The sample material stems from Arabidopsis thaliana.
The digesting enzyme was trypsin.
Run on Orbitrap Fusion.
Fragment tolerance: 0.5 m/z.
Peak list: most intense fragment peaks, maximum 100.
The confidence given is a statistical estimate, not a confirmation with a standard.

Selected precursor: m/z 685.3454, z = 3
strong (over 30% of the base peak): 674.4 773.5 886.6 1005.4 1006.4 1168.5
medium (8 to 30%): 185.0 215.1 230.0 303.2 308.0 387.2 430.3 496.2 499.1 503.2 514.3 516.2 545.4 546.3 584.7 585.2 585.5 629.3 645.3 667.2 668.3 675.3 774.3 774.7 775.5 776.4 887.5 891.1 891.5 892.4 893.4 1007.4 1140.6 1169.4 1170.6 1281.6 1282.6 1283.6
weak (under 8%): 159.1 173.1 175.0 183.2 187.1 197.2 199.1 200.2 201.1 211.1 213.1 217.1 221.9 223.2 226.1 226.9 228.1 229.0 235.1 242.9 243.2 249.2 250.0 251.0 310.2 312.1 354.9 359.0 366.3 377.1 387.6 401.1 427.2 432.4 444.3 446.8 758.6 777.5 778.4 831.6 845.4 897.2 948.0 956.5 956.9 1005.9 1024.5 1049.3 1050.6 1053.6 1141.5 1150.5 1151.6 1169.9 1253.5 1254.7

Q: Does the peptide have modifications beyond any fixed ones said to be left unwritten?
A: No reportable modification.

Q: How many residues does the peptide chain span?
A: Peptide length = 16 residues.

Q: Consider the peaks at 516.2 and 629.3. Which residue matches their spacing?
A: The peaks are 113.1 apart, matching leucine or isoleucine (L/I) with residue mass 113.1.

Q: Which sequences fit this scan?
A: DREDLFDNYIVELERK
Probability correct: 99%

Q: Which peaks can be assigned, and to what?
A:
303.2	y2
432.4	y3
545.4	y4
674.4	y5
773.5	y6
387.2	y6²⁺
886.6	y7
401.1	b3
201.1	b3²⁺
516.2	b4
629.3	b5
776.4	b6
891.5	b7
1005.4	b8
503.2	b8²⁺
1168.5	b9
584.7	b9²⁺
1281.6	b10
1150.5	b9-H2O
546.3	y4 iso1
675.3	y5 iso1
774.3	y6 iso1
777.5	b6 iso1
887.5	y7 iso1
892.4	b7 iso1
1151.6	b9-H2O iso1
1169.4	b9 iso1
1282.6	b10 iso1

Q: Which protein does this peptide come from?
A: Pre-mRNA-processing protein 40A (PRP40A, B6EUA9), residues 515 to 530; the same sequence is also encoded elsewhere (other genes: 2).

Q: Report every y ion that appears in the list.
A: y2, y3, y4, y5, y6 and y7.